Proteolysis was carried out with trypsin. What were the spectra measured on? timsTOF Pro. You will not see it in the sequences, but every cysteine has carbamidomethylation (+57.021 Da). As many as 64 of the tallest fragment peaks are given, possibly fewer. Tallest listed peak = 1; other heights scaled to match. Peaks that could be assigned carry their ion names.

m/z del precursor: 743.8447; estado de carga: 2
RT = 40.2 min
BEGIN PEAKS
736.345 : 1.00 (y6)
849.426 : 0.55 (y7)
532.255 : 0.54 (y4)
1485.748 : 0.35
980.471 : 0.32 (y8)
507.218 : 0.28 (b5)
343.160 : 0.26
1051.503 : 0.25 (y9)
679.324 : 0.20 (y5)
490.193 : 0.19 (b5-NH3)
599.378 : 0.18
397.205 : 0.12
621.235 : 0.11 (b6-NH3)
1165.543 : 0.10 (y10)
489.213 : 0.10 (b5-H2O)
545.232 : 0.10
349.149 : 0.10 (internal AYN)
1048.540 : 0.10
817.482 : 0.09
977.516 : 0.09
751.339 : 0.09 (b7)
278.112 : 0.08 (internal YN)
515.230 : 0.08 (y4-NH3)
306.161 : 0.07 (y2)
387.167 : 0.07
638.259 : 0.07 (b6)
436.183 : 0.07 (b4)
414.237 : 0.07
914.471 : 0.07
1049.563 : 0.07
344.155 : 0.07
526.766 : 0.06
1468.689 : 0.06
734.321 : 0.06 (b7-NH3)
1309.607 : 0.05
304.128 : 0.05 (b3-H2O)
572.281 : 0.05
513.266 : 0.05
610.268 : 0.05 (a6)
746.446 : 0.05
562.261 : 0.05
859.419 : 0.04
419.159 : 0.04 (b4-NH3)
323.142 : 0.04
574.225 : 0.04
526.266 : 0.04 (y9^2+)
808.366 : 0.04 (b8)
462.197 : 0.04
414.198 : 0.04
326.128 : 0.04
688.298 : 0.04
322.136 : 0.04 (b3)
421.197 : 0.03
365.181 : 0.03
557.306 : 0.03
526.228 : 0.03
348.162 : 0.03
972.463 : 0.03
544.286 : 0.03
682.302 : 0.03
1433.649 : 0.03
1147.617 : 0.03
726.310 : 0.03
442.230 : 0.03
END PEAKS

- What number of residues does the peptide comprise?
  The peptide has 13 residues.

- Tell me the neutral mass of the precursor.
  1485.675 Da. Working: subtract the proton mass 1.00728 from the m/z, then multiply by 2.

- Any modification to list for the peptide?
  No modifications to list.

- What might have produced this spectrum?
  SAYNAMLGFPEMR [almost certain]